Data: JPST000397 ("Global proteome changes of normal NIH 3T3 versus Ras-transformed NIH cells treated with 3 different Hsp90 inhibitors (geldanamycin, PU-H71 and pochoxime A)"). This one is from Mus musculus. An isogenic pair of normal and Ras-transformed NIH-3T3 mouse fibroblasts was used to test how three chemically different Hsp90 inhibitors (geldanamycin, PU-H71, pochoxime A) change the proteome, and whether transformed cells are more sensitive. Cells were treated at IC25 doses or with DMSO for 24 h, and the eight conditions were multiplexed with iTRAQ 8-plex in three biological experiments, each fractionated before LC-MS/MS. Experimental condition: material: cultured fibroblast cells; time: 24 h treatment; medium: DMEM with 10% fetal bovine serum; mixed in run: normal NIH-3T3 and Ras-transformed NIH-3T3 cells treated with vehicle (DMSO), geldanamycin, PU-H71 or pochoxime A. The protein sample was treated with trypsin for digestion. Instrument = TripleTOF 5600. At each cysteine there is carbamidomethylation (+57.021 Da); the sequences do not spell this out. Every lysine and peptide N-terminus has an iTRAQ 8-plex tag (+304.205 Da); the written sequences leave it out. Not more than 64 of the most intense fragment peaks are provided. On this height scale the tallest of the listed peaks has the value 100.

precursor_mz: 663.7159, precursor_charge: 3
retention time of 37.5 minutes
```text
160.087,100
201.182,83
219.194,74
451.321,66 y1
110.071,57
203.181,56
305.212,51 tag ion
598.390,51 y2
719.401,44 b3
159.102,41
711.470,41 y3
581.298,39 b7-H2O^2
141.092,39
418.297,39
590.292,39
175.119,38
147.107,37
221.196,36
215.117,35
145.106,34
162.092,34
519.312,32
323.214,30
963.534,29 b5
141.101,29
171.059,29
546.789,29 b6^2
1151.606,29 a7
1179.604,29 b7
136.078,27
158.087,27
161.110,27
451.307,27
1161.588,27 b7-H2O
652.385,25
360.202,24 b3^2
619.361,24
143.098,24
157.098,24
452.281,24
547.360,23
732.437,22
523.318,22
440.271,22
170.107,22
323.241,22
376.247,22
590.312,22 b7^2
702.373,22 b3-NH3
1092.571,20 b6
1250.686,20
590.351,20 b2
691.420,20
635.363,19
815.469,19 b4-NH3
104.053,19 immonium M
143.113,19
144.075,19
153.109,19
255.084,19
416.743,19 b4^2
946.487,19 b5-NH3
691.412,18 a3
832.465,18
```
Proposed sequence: REEIMESVLFK
Probability correct: 0.99
Modified residues: only the fixed ones
Chemical formula: C75[13C]14H149N21[15N]2O25S
Mass error: +1.6 ppm
Share of listed intensity explained: 31%
Cleavages seen: 9 of 10
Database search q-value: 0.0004
Protein's organism: Mus musculus
Observed mass: 1988.126 Da
Order not shown by the fragments: R1-E2